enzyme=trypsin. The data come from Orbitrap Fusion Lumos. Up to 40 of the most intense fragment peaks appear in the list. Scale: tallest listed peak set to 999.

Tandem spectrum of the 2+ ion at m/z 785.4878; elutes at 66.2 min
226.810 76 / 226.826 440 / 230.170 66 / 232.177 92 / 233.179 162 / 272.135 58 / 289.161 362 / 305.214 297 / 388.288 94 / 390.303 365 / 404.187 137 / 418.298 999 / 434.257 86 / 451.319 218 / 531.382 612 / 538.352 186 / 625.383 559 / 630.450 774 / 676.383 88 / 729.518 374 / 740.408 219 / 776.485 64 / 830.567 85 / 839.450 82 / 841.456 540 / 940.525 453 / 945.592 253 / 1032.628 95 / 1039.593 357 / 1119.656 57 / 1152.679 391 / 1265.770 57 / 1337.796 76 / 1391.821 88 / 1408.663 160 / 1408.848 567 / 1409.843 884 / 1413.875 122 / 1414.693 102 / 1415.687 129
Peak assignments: b1 418.298; b3 630.450; b2 531.382; y3 625.383; y5 841.456; y6 940.525; y8 1152.679; b4 729.518; a1 390.303; y7 1039.593; whole tag 305.214; b6 945.592; y4 740.408; y1 451.319; y2 538.352; b7 1032.628; b5 830.567; precursor-18^2+ 776.485; b8 1119.656
Peptide matches:
#1 [TMTpro]-IIVVTDSSK[TMTpro] (prob. 0.99)
Formula: C58[13C]14H126N12[15N]4O21 | Backbone bonds with an ion: 8 of 8 | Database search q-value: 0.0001 | Order taken from the database: none